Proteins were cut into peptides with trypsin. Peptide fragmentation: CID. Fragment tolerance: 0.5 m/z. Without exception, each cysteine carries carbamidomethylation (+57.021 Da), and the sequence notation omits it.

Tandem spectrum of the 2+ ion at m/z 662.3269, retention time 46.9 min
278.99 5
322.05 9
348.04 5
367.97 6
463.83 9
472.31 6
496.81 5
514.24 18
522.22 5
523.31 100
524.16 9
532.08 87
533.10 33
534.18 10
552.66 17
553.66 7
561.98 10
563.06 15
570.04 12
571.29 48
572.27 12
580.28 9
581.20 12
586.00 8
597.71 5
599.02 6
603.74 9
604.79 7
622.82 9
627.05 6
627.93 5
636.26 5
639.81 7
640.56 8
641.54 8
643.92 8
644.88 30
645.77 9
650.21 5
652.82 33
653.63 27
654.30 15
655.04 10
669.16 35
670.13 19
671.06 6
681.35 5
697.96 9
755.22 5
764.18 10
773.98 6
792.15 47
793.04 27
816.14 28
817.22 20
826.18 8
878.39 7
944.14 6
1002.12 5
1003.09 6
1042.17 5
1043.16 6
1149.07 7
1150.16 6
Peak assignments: y2 at 322.05, y4 at 532.08, y5 at 669.16, y6 at 816.14, y8++ at 523.31, b2 at 278.99, b5 at 655.04, b6 at 792.15, b8 at 1002.12, a5 at 627.05, a6 at 764.18, y8-H2O++ or y4-H2O at 514.24, y4 M+1 at 533.10, y5 M+1 at 670.13, b6 M+1 at 793.04
Sequence: YDTQFHPLFR
Estimated confidence: 99%
Chemical formula: C63H86N16O16
Monoisotopic mass: 1322.6408 Da
Error: -1.2 ppm
Intensity explained: 47%
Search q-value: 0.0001
Precursor neutral mass: 1322.639 Da
Order not shown by the fragments: Y1-D2, T3-Q4, P7-L8, F9-R10